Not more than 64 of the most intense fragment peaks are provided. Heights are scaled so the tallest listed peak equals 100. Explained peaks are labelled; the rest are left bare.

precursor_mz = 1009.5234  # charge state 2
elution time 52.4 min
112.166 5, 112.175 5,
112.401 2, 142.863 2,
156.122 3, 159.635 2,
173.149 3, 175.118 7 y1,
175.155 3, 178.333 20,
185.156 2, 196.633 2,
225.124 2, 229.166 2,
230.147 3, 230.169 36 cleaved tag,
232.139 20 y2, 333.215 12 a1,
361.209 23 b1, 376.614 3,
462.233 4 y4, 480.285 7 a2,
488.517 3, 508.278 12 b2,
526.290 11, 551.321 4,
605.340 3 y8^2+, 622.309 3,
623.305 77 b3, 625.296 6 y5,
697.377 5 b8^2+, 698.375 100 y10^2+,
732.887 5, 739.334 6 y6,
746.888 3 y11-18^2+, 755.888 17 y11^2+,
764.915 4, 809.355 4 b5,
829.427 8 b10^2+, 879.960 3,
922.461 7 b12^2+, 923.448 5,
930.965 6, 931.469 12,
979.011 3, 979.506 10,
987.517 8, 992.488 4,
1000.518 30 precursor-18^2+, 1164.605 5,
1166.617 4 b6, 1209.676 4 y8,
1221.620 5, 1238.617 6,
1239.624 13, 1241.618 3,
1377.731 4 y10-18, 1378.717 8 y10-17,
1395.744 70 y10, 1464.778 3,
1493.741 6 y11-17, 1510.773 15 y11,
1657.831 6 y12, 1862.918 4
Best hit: [+229.1629]-MFN[+0.9840]GEK[+229.1629]INYTEGR (confident, 99%)
Modifications: a TMT 6/10/11-plex tag on the N-terminus, deamidation on N3 and a TMT 6/10/11-plex tag on K6; Precursor mass error: -1.1 ppm; Backbone bonds with an ion: 11 of 12; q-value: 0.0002; Protein match: Glucose-6-phosphate isomerase (GPI, P06744); Taxon: Homo sapiens; Order not shown by the fragments: G4-E5

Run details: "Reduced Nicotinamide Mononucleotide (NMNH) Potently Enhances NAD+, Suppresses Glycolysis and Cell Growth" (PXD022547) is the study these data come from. The sample derives from Homo sapiens. Conditions of this sample: material: cultured cells. Enzymatic digestion was performed using trypsin. The peptide ions were fragmented by HCD; the mass spectrometer was Orbitrap Fusion Lumos.